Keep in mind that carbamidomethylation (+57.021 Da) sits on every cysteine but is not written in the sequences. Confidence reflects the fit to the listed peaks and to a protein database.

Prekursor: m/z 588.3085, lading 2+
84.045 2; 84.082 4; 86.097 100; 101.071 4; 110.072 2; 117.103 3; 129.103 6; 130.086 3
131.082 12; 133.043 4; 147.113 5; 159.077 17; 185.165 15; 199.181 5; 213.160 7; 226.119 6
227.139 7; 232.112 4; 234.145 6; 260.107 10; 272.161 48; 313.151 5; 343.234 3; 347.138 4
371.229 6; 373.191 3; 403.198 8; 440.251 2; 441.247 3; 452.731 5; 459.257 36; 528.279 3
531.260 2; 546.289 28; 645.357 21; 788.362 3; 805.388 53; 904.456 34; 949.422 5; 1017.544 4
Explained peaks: 86.097 is Imm-L/I; 805.388 is y7; 272.161 is b3; 459.257 is y4; 904.456 is y8; 546.289 is y5; 645.357 is y6; 159.077 is b2; 185.165 is internal IV-CO; 131.082 is a2; 260.107 is internal VC; 403.198 is y7++; 213.160 is internal IV; 234.145 is y2; 371.229 is b4; 129.103 is y1-H2O; 226.119 is internal PQ; 147.113 is y1; 452.731 is y8++; 313.151 is internal SPQ; 101.071 is Imm-Q; 133.043 is Imm-C(cam); 232.112 is internal VC-CO; 1017.544 is y9; 84.082 is Imm-K-NH3; 347.138 is internal CVS; 528.279 is y5-H2O; 441.247 is y4-H2O; 343.234 is a4; 373.191 is internal IVC; 788.362 is y7-NH3; 130.086 is y1-NH3; 84.045 is Imm-Q-NH3; 531.260 is b5
Proposed peptide: SAIVCVSPQSK 99%
Modified residues: only the fixed ones
Calculated mass: 1174.6016 Da
Bond coverage: 8 of 10
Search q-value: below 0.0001
Organism: Photorhabdus laumondii
Neutral mass: 1174.602 Da

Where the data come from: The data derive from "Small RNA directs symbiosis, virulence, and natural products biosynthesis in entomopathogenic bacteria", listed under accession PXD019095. Sample source (organism): Photorhabdus laumondii. The peptides come from proteins digested with trypsin. MS instrument: Q Exactive.